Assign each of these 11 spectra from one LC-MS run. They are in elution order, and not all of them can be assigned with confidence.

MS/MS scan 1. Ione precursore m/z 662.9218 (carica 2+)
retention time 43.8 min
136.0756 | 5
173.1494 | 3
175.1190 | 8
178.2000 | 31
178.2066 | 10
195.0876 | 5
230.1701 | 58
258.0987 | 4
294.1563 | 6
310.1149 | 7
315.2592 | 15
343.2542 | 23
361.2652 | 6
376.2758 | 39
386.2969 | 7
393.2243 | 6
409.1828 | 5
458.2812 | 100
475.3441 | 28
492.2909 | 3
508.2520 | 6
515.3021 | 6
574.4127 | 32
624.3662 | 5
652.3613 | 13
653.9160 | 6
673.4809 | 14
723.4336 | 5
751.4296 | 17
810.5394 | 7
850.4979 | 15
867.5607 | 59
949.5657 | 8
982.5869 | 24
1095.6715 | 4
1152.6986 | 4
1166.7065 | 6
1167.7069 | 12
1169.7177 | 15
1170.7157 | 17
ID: (tmt)-LN(deam)GHVVVK(tmt), high
Taxon: Mus musculus; Measured neutral mass: 1323.829 Da; Stretches of unproven order: none
Peak assignments:
b2	458.28
y6	867.56
whole tag	230.17
y1	376.28
y3	574.41
y2	475.34
y7	982.59
b1	343.25
b5	751.43
a1	315.26
b6	850.50
y4	673.48
b4	652.36
b7	949.57
y5	810.54
int(N(deam)GH)	310.11
b3	515.30
int(GHV)	294.16
int(GHVV)	393.22
parent-H2O++	653.92
a5	723.43
a4	624.37
int(N(deam)GHV)	409.18
int(GH)	195.09

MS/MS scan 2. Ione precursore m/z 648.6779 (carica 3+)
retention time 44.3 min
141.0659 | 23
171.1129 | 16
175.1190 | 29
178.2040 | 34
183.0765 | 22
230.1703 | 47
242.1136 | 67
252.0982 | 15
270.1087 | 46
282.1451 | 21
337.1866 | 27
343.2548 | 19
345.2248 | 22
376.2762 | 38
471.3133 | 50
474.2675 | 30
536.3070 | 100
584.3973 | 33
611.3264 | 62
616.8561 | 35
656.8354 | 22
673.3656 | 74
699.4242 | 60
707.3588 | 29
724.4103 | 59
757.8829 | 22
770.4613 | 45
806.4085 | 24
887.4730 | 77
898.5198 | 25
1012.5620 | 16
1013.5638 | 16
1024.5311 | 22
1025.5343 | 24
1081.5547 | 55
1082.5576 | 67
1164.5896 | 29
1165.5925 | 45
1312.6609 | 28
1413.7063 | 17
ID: (tmt)-LQIN(deam)AQNC(cam)VHC(cam)K(tmt), high
Taxon: Mus musculus; Measured neutral mass: 1943.012 Da; Stretches of unproven order: C8-V9
Peak assignments:
y2	536.31
y3	673.37
b4	699.42
b2	471.31
whole tag	230.17
b5	770.46
y1	376.28
b3	584.40
y3++	337.19
b6	898.52
b1	343.25
b7 13C	1013.56
b7	1012.56

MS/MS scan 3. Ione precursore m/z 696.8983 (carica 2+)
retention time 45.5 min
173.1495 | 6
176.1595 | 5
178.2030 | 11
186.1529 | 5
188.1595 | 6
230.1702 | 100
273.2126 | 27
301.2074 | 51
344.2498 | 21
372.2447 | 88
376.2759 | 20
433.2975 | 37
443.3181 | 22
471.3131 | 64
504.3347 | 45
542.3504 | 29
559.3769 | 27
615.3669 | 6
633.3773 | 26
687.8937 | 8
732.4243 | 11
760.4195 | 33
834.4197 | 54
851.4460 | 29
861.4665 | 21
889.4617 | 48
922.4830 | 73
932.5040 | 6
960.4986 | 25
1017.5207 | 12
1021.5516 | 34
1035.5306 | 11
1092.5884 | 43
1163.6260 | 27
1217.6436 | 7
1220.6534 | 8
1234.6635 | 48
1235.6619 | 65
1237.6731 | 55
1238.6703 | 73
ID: (tmt)-QIAW(diox)EQK(tmt), fairly high
Taxon: Mus musculus; Measured neutral mass: 1391.782 Da; Stretches of unproven order: Q1-I2
Peak assignments:
whole tag	230.17
y5	922.48
b2	471.31
y4-NH3	834.42
b5	889.46
y2	504.33
b4	760.42
b3	542.35
y4	851.45
y3	633.38
a2	443.32
a5	861.47
y1	376.28
b6	1017.52
a4	732.42
parent-H2O++	687.89
y3-H2O	615.37

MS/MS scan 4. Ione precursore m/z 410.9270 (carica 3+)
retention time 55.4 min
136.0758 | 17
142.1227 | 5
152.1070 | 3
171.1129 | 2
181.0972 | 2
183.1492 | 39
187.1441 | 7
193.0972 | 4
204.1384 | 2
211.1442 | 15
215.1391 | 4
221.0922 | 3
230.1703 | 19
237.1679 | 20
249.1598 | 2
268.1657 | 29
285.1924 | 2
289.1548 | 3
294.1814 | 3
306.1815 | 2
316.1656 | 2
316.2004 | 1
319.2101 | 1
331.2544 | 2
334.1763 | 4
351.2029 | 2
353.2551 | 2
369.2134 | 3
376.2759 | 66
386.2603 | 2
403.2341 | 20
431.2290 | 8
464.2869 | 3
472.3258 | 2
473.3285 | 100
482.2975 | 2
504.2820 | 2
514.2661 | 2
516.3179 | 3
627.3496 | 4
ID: LTPIGYIPK(tmt), fairly high
Taxon: Mus musculus; Measured neutral mass: 1229.759 Da; Stretches of unproven order: L1-T2, P3-G5, Y6-I7
Peak assignments:
y2	473.33
y1	376.28
int(PI-CO)	183.15
int(PIG)	268.17
y2++	237.17
whole tag	230.17
immonium Y	136.08
int(PI)	211.14
int(PIGY)	431.23
a2	187.14
int(GY-CO)	193.10
b6-H2O	627.35
b2	215.14
int(IGY)	334.18
b5-H2O	464.29
b3-H2O	294.18
int(GY)	221.09
int(TPIG)	369.21
int(IG)	171.11
b5	482.30

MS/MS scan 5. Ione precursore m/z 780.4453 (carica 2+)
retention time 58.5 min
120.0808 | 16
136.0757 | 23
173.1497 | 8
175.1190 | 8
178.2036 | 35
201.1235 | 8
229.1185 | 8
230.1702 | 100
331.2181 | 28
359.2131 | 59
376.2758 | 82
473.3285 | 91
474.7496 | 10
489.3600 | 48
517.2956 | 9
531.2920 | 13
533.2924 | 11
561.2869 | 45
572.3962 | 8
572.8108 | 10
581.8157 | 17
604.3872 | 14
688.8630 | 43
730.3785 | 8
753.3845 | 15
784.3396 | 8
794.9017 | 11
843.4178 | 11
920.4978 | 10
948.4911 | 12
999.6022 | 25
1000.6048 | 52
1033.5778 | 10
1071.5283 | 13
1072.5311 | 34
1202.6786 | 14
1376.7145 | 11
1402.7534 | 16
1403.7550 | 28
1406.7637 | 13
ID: (tmt)-EW(ox)PANLDLK(tmt), fairly high
Taxon: Mus musculus; Measured neutral mass: 1558.876 Da; Stretches of unproven order: P3-N5
Peak assignments:
whole tag	230.17
y1	376.28
b1	359.21
y2	489.36
b2	561.29
a1	331.22
y7	999.60
y3	604.39
b7	1071.53
b5	843.42
a2	533.29

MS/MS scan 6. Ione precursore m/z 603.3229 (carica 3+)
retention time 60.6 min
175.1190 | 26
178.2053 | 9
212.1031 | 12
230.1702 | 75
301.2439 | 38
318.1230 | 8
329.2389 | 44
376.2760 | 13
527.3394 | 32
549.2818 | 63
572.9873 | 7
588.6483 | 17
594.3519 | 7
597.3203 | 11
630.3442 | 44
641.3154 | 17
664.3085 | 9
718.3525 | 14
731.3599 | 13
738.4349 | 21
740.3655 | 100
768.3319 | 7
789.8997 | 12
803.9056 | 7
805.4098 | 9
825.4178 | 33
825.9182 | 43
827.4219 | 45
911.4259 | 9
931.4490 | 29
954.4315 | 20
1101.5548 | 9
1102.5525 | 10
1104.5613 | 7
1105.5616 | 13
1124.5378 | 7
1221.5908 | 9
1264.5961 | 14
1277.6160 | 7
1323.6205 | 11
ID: (tmt)-VPTPNVSVVDLTC(cam)R with a sodium ion in place of a proton (+21.982 Da) (unlocalised), low
Measured neutral mass: 1806.947 Da
Peak assignments:
y13++	740.37
whole tag	230.17
y4	549.28
b1	329.24
a1	301.24
b3	527.34
y1	175.12
b5	738.43
y8-NH3	954.43
y11++	641.32
y11-NH3	1264.60
y13-H2O++	731.36
int(PN)	212.10
parent-H2O+++	597.32
y2-NH3	318.12
y6-NH3	768.33

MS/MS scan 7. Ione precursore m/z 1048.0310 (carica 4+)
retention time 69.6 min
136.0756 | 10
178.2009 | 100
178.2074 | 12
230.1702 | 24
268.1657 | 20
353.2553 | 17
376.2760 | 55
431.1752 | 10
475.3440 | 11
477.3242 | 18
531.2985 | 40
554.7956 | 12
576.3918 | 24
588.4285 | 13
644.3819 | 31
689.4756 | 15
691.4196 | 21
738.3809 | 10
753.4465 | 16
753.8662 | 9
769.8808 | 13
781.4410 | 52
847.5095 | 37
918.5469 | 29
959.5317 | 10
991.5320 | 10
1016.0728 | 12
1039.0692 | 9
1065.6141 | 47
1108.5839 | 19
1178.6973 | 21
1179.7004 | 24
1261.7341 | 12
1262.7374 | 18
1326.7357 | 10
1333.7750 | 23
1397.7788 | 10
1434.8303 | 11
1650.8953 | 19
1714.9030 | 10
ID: (tmt)-SVDLHPTEPWM(ox)LASLYN(deam)GSVC(cam)VWNHETQTLVK(tmt) with an M+2 precursor, medium; or (tmt)-SVDLHPTEPWM(ox)LASLYNGSVC(cam)VWN(deam)HETQTLVK(tmt) with an M+2 precursor, very low
Taxon: Mus musculus; Measured neutral mass: 4188.095 Da (M+2 peak)
Peak assignments (best match):
y1	376.28
b5	781.44
b3	531.30
b4	644.38
whole tag	230.17
b8	1108.58
a5	753.45
y4	689.48
b11++	769.88
y3	588.43
b8++	554.80
y2	475.34
int(PWM(ox))	431.18
immonium Y	136.08

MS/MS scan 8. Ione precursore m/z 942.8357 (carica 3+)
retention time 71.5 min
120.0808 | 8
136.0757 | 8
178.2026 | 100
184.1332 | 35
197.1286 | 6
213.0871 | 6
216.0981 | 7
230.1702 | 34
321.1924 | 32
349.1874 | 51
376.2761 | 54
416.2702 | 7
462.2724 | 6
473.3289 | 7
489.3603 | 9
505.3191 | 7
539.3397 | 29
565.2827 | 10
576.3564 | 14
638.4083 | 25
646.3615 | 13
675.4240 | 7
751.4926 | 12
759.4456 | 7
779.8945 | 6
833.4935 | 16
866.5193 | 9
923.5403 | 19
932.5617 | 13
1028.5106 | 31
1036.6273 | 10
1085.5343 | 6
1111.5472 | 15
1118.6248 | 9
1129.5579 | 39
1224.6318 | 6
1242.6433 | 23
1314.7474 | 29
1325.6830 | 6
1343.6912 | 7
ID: (tmt)-SVTELN(-nh3)GDTITNTMTLGDIVYK(tmt), medium
Measured neutral mass: 2825.485 Da
Peak assignments:
y1	376.28
b9	1129.56
whole tag	230.17
b8	1028.51
y2	539.34
y3	638.41
b10	1242.64
y6	923.54
b9-H2O	1111.55
b4	646.36
y4	751.49
y7	1036.63
y5	866.52
immonium Y	136.08
int(TN)	216.10
b11	1343.69
b2	416.27
b5	759.45
b11-H2O	1325.68
y6++	462.27
b10-H2O	1224.63

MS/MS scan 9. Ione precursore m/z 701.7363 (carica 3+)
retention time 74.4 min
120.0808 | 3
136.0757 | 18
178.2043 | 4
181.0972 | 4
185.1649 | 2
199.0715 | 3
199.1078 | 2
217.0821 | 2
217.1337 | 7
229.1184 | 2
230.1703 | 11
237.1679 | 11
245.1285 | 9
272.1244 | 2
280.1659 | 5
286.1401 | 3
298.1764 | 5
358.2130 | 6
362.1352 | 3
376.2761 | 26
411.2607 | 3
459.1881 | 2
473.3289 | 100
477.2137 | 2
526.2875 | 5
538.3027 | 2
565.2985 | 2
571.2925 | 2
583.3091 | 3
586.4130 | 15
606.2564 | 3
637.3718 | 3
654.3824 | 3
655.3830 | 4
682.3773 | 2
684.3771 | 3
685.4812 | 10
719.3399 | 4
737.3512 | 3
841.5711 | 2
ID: ESYPFLPTVIDGVVLPK(tmt), fairly high
Taxon: Mus musculus; Measured neutral mass: 2102.187 Da; Stretches of unproven order: E1-S2, Y3-L6, P7-D11, G12-V13
Peak assignments:
y2	473.33
y1	376.28
immonium Y	136.08
y3	586.41
whole tag	230.17
y2++	237.17
y4	685.48
int(PF)	245.13
int(PF-CO)	217.13
int(PFL)	358.21
int(PTV)	298.18
int(PTVID)	526.29
int(PTV-H2O)	280.17
b6-H2O	719.34
int(PT-H2O)	181.10
int(PFLPTV)	655.38
int(LPTV)	411.26
immonium F	120.08
b3-H2O	362.14
b5-H2O	606.26
int(PTVIDG)	583.31
b6	737.35
int(IDG)	286.14
b2-H2O	199.07
b4-H2O	459.19
int(DGV)	272.12
y6	841.57
int(PT)	199.11
b2	217.08
int(ID)	229.12

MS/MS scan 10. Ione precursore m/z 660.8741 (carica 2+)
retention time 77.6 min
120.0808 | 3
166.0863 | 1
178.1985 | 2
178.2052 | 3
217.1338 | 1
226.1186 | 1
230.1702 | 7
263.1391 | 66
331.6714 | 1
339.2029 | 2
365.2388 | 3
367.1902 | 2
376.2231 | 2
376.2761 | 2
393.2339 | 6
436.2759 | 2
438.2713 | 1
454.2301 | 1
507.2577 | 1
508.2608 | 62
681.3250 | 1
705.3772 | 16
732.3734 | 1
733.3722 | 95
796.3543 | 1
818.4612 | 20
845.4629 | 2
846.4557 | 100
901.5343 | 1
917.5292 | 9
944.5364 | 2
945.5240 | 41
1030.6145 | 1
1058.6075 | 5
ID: (tmt)-YDPGALVIPF, high
Taxon: Mus musculus; Measured neutral mass: 1319.734 Da; Stretches of unproven order: P3-A5
Peak assignments:
b6	846.46
b5	733.37
y2	263.14
b2	508.26
b7	945.52
a6	818.46
a5	705.38
a7	917.53
whole tag	230.17
b1	393.23
b8	1058.61
immonium F	120.08
a1	365.24
int(PGAL)	339.20
y3	376.22
a8	1030.61
y1	166.09
int(PGA)	226.12
int(PGALV)	438.27

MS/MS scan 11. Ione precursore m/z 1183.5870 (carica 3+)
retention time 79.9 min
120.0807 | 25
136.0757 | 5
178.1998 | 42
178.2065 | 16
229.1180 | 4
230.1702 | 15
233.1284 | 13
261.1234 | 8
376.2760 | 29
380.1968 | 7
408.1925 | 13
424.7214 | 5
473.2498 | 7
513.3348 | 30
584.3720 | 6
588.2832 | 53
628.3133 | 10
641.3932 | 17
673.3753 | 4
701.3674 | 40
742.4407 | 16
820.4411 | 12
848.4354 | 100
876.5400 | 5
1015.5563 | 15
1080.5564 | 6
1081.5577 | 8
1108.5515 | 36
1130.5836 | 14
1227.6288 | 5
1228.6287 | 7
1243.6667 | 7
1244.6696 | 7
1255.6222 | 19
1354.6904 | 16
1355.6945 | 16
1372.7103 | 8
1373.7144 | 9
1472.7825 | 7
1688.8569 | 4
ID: (tmt)-GEGDIFPYFVFGAAC(cam)SEVEIDC(cam)LTGAHK(tmt) with an M+1 precursor, high
Taxon: Mus musculus; Measured neutral mass: 3547.739 Da (M+1 peak); Stretches of unproven order: G1-D4, P7-Y8, F11-V18, C22-L23
Peak assignments:
b6	848.44
b4	588.28
b5	701.37
b8	1108.55
y2	513.33
y1	376.28
immonium F	120.08
b9	1255.62
y4	641.39
y10-NH3	1355.69
y5	742.44
b10	1354.69
whole tag	230.17
y7	1015.56
y8	1130.58
int(FPY)	408.19
int(PY-CO)	233.13
a6	820.44
y10 13C	1373.71
y10	1372.71
int(PY)	261.12
a8 13C	1081.56
y9 13C	1244.67
y9	1243.67
a9 13C	1228.63
y3	584.37
a8	1080.56
a9	1227.63
immonium Y	136.08
a5	673.38
int(DI)	229.12

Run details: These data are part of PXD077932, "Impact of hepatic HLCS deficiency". The sample analysed here came from Mus musculus. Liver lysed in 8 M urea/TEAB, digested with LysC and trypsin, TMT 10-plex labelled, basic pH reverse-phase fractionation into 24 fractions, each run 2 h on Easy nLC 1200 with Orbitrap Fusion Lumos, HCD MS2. Sample conditions: run type: fraction series; material: liver; genotype: Hlcs floxed; time: 24 h fasted; tmt mix: eGFP-injected control and iCre-injected Hlcs liver knockout; fraction: 6. The digesting enzyme was trypsin. Acquired on Orbitrap Fusion Lumos with HCD.